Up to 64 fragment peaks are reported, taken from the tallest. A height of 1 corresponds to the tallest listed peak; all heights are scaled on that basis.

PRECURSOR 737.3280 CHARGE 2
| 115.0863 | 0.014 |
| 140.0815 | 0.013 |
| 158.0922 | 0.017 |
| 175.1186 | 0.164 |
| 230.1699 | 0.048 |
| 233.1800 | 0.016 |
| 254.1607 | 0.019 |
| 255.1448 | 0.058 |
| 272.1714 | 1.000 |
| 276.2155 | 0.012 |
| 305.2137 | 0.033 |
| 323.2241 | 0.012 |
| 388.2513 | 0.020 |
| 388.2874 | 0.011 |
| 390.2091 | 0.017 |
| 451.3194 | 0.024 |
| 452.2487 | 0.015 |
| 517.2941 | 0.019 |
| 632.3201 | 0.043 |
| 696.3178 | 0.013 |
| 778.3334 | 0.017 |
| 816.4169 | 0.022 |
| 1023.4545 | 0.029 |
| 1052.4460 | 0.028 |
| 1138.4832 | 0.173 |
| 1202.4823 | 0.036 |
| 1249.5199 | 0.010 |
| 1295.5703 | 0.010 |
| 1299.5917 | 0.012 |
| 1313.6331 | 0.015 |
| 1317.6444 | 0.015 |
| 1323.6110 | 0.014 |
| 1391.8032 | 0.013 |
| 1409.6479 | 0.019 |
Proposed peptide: [TMTpro]-M[Oxidation]EDFEDDPR - secure, 99%
PTMs: a TMTpro tag on the N-terminus and oxidation on M1
Molecular formula: C55[13C]7H93N13[15N]2O24S
Calculated monoisotopic mass: 1472.6414 Da
Share of listed intensity explained: 83%
Bonds covered: 4 of 8
Taxon: Mus musculus
Residues the ladder does not order: E2-D3, F4-D7
Ion assignments:
y(1)-NH3: 158.0922
y(1): 175.1186
y(2)-H2O: 254.1607
y(2)-NH3: 255.1448
y(2): 272.1714
whole tag: 305.2137
b(1): 452.2487
b(2)-CH4SO: 517.2941
b(3)-CH4SO: 632.3201
b(3): 696.3178
y(6): 778.3334
b(6)-CH4SO: 1023.4545
b(7)-CH4SO: 1138.4832
b(7): 1202.4823

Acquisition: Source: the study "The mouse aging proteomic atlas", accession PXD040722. This sample is of Mus musculus origin. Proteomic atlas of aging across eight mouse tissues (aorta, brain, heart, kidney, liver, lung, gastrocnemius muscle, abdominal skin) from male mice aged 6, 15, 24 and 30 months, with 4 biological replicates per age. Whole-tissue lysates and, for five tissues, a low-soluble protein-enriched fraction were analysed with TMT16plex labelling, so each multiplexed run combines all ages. Sample conditions: strain: C57BL/6J; genotype: wild type; mixed in run: ages 6, 15, 24 and 30 months. The protease here was trypsin. The peptides were measured on Orbitrap Fusion Lumos.